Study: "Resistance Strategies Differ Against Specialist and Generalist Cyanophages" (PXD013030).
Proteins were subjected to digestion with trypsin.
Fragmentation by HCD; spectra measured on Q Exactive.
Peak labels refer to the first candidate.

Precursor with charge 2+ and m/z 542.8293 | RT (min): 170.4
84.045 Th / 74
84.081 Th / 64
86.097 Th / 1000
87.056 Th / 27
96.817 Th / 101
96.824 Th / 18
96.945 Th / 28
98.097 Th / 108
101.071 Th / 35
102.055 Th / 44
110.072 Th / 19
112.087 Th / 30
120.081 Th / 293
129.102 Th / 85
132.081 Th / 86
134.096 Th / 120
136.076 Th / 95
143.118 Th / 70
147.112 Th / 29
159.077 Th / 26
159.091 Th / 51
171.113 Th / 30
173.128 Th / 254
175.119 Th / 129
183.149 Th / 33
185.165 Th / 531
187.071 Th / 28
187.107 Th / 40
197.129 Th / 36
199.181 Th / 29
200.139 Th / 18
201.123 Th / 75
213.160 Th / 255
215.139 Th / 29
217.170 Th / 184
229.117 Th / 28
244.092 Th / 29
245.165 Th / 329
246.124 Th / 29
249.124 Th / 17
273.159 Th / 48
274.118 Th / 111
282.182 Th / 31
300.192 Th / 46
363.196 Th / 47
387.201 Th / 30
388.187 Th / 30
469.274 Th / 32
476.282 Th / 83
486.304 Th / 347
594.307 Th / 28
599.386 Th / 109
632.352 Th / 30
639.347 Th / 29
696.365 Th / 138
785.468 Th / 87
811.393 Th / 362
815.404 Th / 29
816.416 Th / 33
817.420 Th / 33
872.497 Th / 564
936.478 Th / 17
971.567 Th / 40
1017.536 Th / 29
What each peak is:
  86.097 L/I immonium
  112.087 R-NH3 immonium
  159.091 W immonium
  175.119 y1
  185.165 a2
  187.107 internal VS
  197.129 internal LT-H2O
  213.160 b2
  215.139 internal LT
  246.124 internal SW-CO
  274.118 internal SW
  282.182 b3-H2O
  300.192 b3
  387.201 internal SWI
  469.274 y4-NH3
  486.304 y4
  599.386 y5
  785.468 y6
  872.497 y7
  971.567 y8
Interpretation: IVSWIPLTR
Reliability: 99%
Modifications: none
Molecular formula: C52H85N13O12
Calculated monoisotopic mass: 1083.6441 Da
Precursor error: -0.0 ppm
Share of listed intensity explained: 52%
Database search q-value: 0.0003
Neutral mass: 1083.644 Da
Stretches of unproven order: P6-T8